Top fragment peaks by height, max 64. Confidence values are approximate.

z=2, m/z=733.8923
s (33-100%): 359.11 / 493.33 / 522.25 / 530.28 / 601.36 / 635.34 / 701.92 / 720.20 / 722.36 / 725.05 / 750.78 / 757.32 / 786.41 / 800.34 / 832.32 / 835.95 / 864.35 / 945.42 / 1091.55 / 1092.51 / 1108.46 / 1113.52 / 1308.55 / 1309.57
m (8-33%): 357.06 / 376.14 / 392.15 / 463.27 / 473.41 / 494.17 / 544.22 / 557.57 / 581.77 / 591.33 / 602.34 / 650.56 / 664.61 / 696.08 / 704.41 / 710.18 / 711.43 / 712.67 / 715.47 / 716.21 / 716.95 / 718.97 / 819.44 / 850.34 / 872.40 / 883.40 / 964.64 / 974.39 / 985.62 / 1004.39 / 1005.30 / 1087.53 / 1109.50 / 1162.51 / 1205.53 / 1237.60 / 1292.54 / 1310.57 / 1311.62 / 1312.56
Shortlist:
- [TMT6plex]-EYLSQNQLSR | confident
Monoisotopic mass: 1465.7728 Da; Precursor mass error: -1.9 ppm; Bonds covered: 7 of 9; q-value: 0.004; Residues the ladder does not order: N6-L8
Peaks accounted for: parent-H2O(2+) (725.05), b4 (722.36), y9 (1108.46), y7 (832.32), b3 (635.34), y8 (945.42), b2 (522.25), b1 (359.11), y8(2+) (473.41), b4-H2O (704.41), b9 (1292.54), b8 (1205.53), y9 iso1 (1109.50), b5 (850.34)

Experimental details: Sample species: Mus musculus. The protease used was trypsin. Run on Orbitrap Fusion Lumos, fragmented with CID. Fragments were measured at unit resolution, so match them within 0.5 m/z.